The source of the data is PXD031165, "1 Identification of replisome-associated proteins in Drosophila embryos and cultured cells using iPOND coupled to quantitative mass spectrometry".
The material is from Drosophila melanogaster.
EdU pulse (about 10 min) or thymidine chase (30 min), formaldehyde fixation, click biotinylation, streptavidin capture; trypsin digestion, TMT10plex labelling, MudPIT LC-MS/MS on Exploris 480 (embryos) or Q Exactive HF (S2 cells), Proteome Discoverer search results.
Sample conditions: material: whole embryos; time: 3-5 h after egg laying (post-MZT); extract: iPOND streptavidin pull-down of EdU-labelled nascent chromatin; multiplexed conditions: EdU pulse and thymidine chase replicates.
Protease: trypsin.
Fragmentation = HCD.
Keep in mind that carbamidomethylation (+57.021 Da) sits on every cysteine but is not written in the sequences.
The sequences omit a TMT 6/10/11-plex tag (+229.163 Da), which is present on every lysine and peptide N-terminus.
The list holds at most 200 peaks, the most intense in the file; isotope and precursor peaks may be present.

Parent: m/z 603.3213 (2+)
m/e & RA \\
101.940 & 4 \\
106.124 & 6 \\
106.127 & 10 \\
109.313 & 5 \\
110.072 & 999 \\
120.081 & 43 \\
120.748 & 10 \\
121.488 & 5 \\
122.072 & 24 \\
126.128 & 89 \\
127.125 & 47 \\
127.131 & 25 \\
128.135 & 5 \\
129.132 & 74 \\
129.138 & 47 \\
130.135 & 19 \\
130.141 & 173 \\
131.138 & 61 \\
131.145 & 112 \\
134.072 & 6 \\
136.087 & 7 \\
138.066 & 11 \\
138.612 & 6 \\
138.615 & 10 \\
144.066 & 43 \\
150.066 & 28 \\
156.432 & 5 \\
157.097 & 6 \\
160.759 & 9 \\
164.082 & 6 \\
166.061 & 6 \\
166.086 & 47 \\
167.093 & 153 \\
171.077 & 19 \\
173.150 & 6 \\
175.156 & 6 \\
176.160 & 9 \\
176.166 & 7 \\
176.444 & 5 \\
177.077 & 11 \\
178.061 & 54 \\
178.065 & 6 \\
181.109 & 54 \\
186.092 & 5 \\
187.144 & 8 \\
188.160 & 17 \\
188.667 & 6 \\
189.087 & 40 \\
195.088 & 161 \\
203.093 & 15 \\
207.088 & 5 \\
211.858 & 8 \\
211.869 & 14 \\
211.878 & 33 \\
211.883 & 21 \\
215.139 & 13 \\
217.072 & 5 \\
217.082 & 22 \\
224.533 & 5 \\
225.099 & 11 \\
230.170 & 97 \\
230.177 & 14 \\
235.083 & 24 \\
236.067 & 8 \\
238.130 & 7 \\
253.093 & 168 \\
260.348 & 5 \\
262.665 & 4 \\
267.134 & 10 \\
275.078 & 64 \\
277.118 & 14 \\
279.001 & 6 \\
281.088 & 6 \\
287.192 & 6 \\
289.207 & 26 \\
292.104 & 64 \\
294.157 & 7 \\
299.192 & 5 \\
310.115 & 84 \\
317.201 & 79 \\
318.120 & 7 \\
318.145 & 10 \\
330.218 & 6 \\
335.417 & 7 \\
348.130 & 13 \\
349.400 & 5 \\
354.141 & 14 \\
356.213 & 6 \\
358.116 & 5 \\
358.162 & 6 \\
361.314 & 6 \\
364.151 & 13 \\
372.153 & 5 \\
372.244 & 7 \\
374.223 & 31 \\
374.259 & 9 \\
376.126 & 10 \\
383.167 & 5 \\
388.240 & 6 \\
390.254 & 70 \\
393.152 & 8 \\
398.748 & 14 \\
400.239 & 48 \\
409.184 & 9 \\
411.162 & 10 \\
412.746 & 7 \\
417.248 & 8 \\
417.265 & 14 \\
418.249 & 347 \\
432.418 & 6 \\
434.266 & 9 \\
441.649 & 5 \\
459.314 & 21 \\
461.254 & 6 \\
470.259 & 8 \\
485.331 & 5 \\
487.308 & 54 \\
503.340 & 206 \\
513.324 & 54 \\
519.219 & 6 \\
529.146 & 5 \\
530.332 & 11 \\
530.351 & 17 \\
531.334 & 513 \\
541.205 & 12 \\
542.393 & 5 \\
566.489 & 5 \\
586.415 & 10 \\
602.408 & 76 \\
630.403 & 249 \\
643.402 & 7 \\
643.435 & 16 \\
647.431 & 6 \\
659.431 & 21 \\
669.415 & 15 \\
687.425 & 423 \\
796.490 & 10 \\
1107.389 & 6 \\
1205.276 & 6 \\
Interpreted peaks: y1 166.086 | y2 267.134 | y4 519.219 | b1 317.201 | b2 418.249 | b3 531.334 | b4 630.403 | b5 687.425 | b6^2 412.746 | b7^2 470.259 | y3-18 364.151 | b2-18 400.239 | b3-18 513.324 | b5-18 669.415 | b7-18^2 461.254 | a1 289.207 | a2 390.254 | a3 503.340 | a4 602.408 | a5 659.431 | VG internal 157.097 | GH-28 internal 167.093 | TL-28 internal 187.144 | DT-28 internal 189.087 | GH internal 195.088 | TL internal 215.139 | DT internal 217.082 | HD-28 internal 225.099 | HD internal 253.093 | VGH internal 294.157 | GHD internal 310.115 | HDT internal 354.141 | VGHD internal 409.184 | GHDT internal 411.162 | immonium H 110.072 | immonium F 120.081 | whole tag 230.170 | reporter ion 126.128 | reporter ion 127.125 | reporter ion 127.131 | reporter ion 128.135 | reporter ion 129.132 | reporter ion 129.138 | reporter ion 130.135 | reporter ion 130.141 | reporter ion 131.138 | reporter ion 131.145
Plausible peptides:
1) STLVGHDTF | near certain
PTMs: only the fixed ones; Calculated mass: 1204.6291 Da; Precursor mass error: -0.9 ppm; Intensity explained: 81%; Cleavages seen: 8 of 8; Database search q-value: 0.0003; Specificity: one end was not made by the enzyme